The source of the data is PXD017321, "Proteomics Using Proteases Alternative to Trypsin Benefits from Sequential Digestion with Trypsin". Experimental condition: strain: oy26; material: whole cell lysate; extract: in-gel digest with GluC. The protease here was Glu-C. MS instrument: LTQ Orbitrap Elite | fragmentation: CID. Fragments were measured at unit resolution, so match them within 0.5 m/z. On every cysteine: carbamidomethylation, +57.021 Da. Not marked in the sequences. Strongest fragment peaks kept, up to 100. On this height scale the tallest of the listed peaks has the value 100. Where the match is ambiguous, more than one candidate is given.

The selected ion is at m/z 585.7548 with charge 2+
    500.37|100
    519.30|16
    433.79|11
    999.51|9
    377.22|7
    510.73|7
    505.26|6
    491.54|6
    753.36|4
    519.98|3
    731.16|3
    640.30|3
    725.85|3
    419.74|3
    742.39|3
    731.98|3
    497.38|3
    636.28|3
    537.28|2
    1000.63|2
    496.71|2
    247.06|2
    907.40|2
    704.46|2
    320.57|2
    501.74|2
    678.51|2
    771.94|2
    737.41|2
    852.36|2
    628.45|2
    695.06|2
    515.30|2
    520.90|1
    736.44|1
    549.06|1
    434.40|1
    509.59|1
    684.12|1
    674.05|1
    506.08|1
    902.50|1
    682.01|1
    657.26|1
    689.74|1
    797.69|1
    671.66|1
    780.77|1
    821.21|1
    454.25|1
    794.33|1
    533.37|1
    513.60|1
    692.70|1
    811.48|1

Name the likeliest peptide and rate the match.
GNPCNMHLLD, 99%

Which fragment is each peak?
247.06,y2
497.38,y4
742.39,y6
999.51,y8
500.37,y8++
519.30,b9++
907.40,b8-NH3
1000.63,y8 iso1

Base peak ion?
It is y8++ at m/z 500.37: the last 8 residues (PCNMHLLD), charge 2+.

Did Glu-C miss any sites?
None present.